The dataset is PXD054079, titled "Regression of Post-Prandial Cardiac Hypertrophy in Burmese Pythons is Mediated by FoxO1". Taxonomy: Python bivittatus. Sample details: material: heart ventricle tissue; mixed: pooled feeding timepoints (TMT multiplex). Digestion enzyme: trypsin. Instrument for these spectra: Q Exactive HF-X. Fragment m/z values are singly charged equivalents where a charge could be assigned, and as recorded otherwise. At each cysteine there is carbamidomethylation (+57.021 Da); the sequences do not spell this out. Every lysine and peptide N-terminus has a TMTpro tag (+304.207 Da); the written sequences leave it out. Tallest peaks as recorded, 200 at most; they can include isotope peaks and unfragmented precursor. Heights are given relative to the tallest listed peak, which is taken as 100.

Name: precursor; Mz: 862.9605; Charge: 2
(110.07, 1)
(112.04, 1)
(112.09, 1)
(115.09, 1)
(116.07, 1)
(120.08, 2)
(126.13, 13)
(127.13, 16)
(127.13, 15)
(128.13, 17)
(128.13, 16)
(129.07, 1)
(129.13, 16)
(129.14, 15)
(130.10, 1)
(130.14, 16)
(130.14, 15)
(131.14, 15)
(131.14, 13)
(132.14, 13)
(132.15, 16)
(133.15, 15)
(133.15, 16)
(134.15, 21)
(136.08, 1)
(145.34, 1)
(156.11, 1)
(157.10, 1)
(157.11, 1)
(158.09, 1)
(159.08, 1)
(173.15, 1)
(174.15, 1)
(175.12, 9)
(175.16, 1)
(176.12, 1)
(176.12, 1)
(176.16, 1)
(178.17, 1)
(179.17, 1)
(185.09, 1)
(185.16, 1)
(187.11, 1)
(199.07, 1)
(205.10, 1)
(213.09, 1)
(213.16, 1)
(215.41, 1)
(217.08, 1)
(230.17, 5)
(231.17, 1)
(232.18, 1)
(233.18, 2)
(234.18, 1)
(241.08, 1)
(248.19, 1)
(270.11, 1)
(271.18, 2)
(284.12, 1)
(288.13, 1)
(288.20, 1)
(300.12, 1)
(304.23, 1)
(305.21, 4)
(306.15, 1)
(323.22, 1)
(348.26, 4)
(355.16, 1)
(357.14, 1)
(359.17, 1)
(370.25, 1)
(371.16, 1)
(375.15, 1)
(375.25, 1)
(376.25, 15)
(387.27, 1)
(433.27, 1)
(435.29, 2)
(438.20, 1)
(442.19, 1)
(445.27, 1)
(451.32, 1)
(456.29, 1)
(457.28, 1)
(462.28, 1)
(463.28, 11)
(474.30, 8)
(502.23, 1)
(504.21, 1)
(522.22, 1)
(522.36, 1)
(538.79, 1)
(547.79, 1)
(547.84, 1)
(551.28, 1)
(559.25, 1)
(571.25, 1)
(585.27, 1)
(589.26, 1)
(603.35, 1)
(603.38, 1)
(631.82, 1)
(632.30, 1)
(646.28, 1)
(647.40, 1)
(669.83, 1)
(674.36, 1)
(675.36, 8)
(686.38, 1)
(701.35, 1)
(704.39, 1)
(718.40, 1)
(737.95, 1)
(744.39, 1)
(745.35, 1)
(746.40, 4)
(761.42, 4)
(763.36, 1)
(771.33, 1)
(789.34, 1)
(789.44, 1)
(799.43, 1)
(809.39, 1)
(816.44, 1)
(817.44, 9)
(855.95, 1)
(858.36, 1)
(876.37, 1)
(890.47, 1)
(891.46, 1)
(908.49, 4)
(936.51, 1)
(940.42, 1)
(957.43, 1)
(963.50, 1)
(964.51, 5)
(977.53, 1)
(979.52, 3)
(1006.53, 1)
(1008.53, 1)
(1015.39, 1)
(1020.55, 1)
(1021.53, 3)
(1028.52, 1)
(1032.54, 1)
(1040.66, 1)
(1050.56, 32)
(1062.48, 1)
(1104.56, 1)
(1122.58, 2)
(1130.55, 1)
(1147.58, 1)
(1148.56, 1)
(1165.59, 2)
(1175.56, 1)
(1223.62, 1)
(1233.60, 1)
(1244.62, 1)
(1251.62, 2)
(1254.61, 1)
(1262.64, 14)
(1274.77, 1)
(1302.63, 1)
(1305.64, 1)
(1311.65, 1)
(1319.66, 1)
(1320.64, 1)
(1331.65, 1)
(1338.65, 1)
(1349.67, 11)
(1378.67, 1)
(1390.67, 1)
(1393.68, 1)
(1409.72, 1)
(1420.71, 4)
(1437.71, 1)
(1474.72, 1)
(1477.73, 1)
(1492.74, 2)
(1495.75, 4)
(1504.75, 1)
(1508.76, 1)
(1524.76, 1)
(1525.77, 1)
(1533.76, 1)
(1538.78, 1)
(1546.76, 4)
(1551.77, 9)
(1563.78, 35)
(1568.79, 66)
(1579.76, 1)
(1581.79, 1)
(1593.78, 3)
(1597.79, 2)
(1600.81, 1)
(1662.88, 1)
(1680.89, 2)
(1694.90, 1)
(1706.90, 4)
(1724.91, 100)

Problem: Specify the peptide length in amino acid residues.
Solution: Residue count: 14.

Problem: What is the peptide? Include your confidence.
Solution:
#1 ASPDAAFGTESVIR [99%]

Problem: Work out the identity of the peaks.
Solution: 112.09 [imm(R-NH3)]; 120.08 [imm(F)]; 126.13 [reporter]; 127.13 [reporter]; 127.13 [reporter]; 128.13 [reporter]; 128.13 [reporter]; 129.13 [reporter]; 129.14 [reporter]; 130.14 [reporter]; 130.14 [reporter]; 131.14 [reporter]; 131.14 [reporter]; 132.14 [reporter]; 132.15 [reporter]; 133.15 [reporter]; 133.15 [reporter]; 134.15 [reporter]; 157.11 [y1-H2O]; 158.09 [y1-NH3]; 175.12 [y1]; 176.12 [y1 isotope]; 271.18 [y2-NH3]; 284.12 [int(PDA)]; 288.13 [int(FGT-H2O)]; 288.20 [y2]; 300.12 [int(SPD)]; 305.21 [whole tag]; 306.15 [int(FGT)]; 348.26 [a1]; 355.16 [int(PDAA)]; 370.25 [y3-NH3]; 371.16 [int(SPDA)]; 375.15 [int(GTES)]; 376.25 [b1]; 387.27 [y3]; 435.29 [a2]; 445.27 [b2-H2O]; 456.29 [y4-H2O]; 457.28 [y4-NH3]; 463.28 [b2]; 474.30 [y4]; 502.23 [int(PDAAF)]; 559.25 [int(PDAAFG)]; 603.35 [y5]; 631.82 [y12++]; 675.36 [b4]; 686.38 [y6-H2O]; 704.39 [y6]; 718.40 [a5]; 744.39 [y7-NH3]; 746.40 [b5]; 761.42 [y7]; 789.44 [a6]; 799.43 [b6-H2O]; 817.44 [b6]; 890.47 [y8-H2O]; 891.46 [y8-NH3]; 908.49 [y8]; 936.51 [a7]; 964.51 [b7]; 979.52 [y9]; 1021.53 [b8]; 1032.54 [y10-H2O]; 1050.56 [y10]; 1104.56 [b9-H2O]; 1122.58 [b9]; 1147.58 [y11-H2O]; 1148.56 [y11-NH3]; 1165.59 [y11]; 1223.62 [a10]; 1233.60 [b10-H2O]; 1244.62 [y12-H2O]; 1251.62 [b10]; 1262.64 [y12]; 1320.64 [b11-H2O]; 1331.65 [y13-H2O]; 1338.65 [b11]; 1349.67 [y13]; 1409.72 [a12]; 1437.71 [b12]; 1724.91 [parent]